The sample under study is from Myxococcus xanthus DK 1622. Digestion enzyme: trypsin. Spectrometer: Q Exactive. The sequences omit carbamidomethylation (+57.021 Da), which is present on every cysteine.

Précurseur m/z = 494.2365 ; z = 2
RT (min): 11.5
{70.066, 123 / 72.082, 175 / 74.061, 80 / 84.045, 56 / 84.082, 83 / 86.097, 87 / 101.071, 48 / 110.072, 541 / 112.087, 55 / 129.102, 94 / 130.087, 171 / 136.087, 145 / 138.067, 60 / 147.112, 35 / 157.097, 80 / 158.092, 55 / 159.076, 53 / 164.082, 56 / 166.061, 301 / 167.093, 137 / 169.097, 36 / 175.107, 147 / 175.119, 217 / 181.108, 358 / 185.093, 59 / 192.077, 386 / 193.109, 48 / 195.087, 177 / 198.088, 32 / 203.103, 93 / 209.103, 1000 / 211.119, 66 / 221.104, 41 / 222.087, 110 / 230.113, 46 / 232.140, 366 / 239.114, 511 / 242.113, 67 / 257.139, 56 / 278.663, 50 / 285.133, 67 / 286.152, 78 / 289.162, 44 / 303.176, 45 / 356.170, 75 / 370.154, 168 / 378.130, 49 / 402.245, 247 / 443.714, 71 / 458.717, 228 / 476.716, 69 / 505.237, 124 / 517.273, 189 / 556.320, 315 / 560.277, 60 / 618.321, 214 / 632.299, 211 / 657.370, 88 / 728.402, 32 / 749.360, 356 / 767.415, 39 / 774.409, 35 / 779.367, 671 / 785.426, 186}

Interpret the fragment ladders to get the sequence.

For precursor m/z 494.2365 and charge 2+: neutral mass 986.458 Da.

y ions read from the C-terminal end; the starting point is water plus a proton (19.018):
y1 175.119: +156.101 = R
y2 303.176: +128.057 = Q
y3 402.245: +99.069 = V
y4 517.273: +115.028 = D
y5 632.299: +115.026 = D
y6 779.367: +147.068 = F
Remaining mass between the last y ion and MH+: 208.10 = maybe A + H; order not shown

b series (read from the N-terminus; start 1.007, a proton):
b2 209.103: +208.096 = maybe A + H; order not shown
b3 356.170: +147.067 = F

Sequence with mass gaps: (208.096 Da)FDDVQR.

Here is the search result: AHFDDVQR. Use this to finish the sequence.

208.096 Da is AH, whose residues add up to 208.096.
Total: 986.457 Da calculated, 986.458 Da from the precursor.

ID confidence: 0.99
Peak annotations:
72.082 V immonium
84.045 Q-NH3 immonium
101.071 Q immonium
110.072 H immonium
112.087 R-NH3 immonium
158.092 y1-NH3
175.119 y1
181.108 a2
209.103 b2
257.139 int. HF-CO
285.133 int. HF
286.152 y2-NH3
303.176 y2
356.170 b3
378.130 int. FDD
402.245 y3
458.717 y7^2
517.273 y4
632.299 y5
779.367 y6
Probably mixed in: TTGATPAVGGR (2+), giving b2 203.103, y2 232.140, y3 289.162, y6 556.320, y7 657.370, y8 728.402, y9 785.426